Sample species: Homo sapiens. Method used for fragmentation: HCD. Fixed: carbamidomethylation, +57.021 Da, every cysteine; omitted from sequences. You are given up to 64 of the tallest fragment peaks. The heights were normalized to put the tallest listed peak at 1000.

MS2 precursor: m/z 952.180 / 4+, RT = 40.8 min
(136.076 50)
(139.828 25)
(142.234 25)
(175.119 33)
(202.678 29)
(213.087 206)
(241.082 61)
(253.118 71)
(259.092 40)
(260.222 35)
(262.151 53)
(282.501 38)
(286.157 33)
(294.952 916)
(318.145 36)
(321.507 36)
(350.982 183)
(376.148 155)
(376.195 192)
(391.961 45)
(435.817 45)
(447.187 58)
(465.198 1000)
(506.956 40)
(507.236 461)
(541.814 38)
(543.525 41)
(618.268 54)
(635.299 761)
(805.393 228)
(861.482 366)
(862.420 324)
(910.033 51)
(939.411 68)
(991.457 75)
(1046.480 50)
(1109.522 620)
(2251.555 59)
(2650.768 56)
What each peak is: 635.299 y5 | 507.236 y4 | 861.482 b8 | 862.420 y8 | 805.393 y7 | 213.087 b2-H2O | 376.195 y3 | 991.457 y9 | 241.082 int. EE-H2O | 618.268 y5-NH3 | 262.151 y2 | 259.092 int. EE | 318.145 y5(2+) | 175.119 y1
Candidates, best first: {"TEVLHAPLPQGDGNEDSPGQGEQAEEEEGGIQMNSR": 0.90}
Chemical formula: C154H241N47O64S
Calculated mass: 3804.6769 Da
Bonds covered: 9 of 35
Protein match: Folliculin (FLCN, Q8NFG4)
Location: 22-57